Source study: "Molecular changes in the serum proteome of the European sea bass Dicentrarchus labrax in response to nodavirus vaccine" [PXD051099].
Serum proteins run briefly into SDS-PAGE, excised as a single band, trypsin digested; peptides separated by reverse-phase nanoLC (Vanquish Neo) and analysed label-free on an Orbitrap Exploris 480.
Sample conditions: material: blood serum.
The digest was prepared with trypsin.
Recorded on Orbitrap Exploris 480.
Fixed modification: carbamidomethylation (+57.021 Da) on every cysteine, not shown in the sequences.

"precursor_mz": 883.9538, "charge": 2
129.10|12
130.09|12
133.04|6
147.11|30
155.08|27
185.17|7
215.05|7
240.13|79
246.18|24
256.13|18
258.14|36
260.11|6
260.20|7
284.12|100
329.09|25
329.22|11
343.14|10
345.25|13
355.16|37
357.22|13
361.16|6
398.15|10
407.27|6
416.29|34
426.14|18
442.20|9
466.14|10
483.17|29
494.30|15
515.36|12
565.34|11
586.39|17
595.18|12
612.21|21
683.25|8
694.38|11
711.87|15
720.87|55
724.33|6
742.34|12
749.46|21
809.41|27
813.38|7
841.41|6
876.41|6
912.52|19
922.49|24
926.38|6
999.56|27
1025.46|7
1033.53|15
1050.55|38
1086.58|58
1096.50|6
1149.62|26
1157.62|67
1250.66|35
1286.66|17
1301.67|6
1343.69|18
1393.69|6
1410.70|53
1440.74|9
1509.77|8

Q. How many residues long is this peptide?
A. Residues: 16.

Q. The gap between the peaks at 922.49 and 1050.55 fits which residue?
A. The spacing comes out at 128.06. That corresponds to glutamine (Q), residue mass 128.06.

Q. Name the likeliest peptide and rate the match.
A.
1. GSLVCTVQIDEASFIK (confidence 99%)

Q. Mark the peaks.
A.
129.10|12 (y1-H2O)
130.09|12 (y1-NH3)
133.04|6 (imm. C(cam))
147.11|30 (y1)
155.08|27 (unknown)
185.17|7 (unknown)
215.05|7 (unknown)
240.13|79 (b3-H2O)
246.18|24 (unknown)
256.13|18 (unknown)
258.14|36 (b3)
260.11|6 (unknown)
260.20|7 (y2)
284.12|100 (unknown)
329.09|25 (unknown)
329.22|11 (unknown)
343.14|10 (internal VCT-H2O)
345.25|13 (unknown)
355.16|37 (unknown)
357.22|13 (b4)
361.16|6 (internal VCT)
398.15|10 (unknown)
407.27|6 (y3)
416.29|34 (unknown)
426.14|18 (unknown)
442.20|9 (unknown)
466.14|10 (unknown)
483.17|29 (unknown)
494.30|15 (y4)
515.36|12 (unknown)
565.34|11 (y5)
586.39|17 (unknown)
595.18|12 (unknown)
612.21|21 (unknown)
683.25|8 (unknown)
694.38|11 (y6)
711.87|15 (unknown)
720.87|55 (unknown)
724.33|6 (unknown)
742.34|12 (unknown)
749.46|21 (unknown)
809.41|27 (y7)
813.38|7 (unknown)
841.41|6 (unknown)
876.41|6 (unknown)
912.52|19 (unknown)
922.49|24 (y8)
926.38|6 (unknown)
999.56|27 (unknown)
1025.46|7 (unknown)
1033.53|15 (y9-NH3)
1050.55|38 (y9)
1086.58|58 (unknown)
1096.50|6 (unknown)
1149.62|26 (y10)
1157.62|67 (unknown)
1250.66|35 (y11)
1286.66|17 (unknown)
1301.67|6 (unknown)
1343.69|18 (unknown)
1393.69|6 (unknown)
1410.70|53 (y12)
1440.74|9 (unknown)
1509.77|8 (y13)